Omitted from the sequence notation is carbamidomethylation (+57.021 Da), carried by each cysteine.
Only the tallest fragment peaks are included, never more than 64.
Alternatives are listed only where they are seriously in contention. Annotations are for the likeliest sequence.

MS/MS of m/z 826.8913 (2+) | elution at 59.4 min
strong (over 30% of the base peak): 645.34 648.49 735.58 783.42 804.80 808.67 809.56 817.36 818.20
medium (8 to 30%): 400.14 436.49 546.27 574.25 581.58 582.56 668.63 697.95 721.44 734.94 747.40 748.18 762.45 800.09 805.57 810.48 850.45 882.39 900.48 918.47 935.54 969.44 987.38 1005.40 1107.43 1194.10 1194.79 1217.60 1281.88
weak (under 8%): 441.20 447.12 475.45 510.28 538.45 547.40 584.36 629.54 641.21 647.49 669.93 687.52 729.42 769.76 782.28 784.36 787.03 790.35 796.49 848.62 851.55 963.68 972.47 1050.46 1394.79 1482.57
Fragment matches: 436.49 is y3, 648.49 is y5, 735.58 is y6, 848.62 is y7, 935.54 is y8, 1050.46 is y9, 1107.43 is y10, 1194.79 is y11, 1281.88 is y12, 1394.79 is y13, 697.95 is y13^2+, 762.45 is y14^2+, 546.27 is b5, 918.47 is b9, 1005.40 is b10, 1217.60 is b12, 441.20 is b4-18, 900.48 is b9-18, 818.20 is parent-18^2+
Candidate sequences:
  EELSSGDSLSPDPWK[+6.0201] [99%]
Modifications: a heavy SILAC label on K15
Elemental formula: C65[13C]6H107N17O28
Calculated mass: 1651.7673 Da
Bonds covered: 11 of 14
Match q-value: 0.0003
Source protein: Afadin (Afdn, Q9QZQ1)
Position in protein: 1501-1515
Precursor neutral mass: 1651.768 Da

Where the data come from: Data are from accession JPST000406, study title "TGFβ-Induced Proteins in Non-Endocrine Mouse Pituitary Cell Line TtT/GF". Sample organism: Mus musculus. The study asks which proteins are induced by TGFβ in the mouse pituitary cell line TtT/GF, which has folliculostellate and pericyte-like properties. SILAC was used: vehicle-treated cells in light medium were mixed with heavy-labelled cells treated with TGFβ or with the TGFβ receptor I inhibitor SB431542, in three experiments, with fractionated samples measured twice. The sample was digested using trypsin. Note that the instrument was LTQ Orbitrap. Fragments were measured at unit resolution, so match them within 0.5 m/z.